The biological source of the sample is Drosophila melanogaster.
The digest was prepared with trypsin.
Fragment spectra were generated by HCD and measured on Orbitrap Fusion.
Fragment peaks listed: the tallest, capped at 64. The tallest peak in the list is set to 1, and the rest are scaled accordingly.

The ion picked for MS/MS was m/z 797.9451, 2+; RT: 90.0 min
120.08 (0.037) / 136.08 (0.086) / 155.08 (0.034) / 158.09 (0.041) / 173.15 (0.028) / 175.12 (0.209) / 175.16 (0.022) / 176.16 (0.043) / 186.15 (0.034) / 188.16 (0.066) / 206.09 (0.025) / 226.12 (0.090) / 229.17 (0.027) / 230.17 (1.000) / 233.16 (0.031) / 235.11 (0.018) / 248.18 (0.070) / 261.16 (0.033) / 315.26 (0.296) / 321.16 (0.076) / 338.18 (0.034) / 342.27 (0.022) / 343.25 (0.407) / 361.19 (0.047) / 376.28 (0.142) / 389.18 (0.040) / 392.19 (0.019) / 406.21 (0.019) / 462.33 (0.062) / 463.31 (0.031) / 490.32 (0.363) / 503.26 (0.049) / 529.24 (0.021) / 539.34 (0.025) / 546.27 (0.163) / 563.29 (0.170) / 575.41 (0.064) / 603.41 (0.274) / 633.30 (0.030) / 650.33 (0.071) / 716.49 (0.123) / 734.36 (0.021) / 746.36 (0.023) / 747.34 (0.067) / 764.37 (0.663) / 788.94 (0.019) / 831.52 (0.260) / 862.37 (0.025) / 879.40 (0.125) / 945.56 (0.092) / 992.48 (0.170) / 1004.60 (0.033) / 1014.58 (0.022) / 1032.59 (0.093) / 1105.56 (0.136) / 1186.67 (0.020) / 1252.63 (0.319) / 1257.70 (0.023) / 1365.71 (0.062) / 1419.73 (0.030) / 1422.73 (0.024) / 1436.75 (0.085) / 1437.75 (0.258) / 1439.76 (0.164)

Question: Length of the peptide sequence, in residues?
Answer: The peptide has 12 residues.

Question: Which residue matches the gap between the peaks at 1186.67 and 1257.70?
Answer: Observed difference: 71.03. Matching residue: alanine (A). Residue mass: 71.04.

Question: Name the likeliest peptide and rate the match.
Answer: {"[+229.1629]-IFIIDNSPGAYR": "99%"}

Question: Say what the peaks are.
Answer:
175.12	y1
338.18	y2
563.29	y5
650.33	y6
764.37	y7
879.40	y8
992.48	y9
1105.56	y10
1252.63	y11
343.25	b1
490.32	b2
603.41	b3
716.49	b4
831.52	b5
945.56	b6
1032.59	b7
1186.67	b9
1257.70	b10
158.09	y1-NH3
321.16	y2-NH3
392.19	y3-NH3
546.27	y5-NH3
633.30	y6-NH3
746.36	y7-H2O
747.34	y7-NH3
862.37	y8-NH3
1014.58	b7-H2O
315.26	a1
462.33	a2
575.41	a3
1004.60	a7
788.94	p-H2O++
155.08	int PG
226.12	int PGA
233.16	int FI-CO
235.11	int AY
261.16	int FI
389.18	int PGAY
120.08	imm F
136.08	imm Y
230.17	cleaved tag

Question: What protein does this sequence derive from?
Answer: CTD nuclear envelope phosphatase 1 homolog (Dd, Q9VRG7), residues 181 to 192 (shared; other genes: 2).

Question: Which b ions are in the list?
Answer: b1, b2, b3, b4, b5, b6, b7, b9 and b10.

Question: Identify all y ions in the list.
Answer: y1, y2, y5, y6, y7, y8, y9, y10 and y11.

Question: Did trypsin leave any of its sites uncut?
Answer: Zero.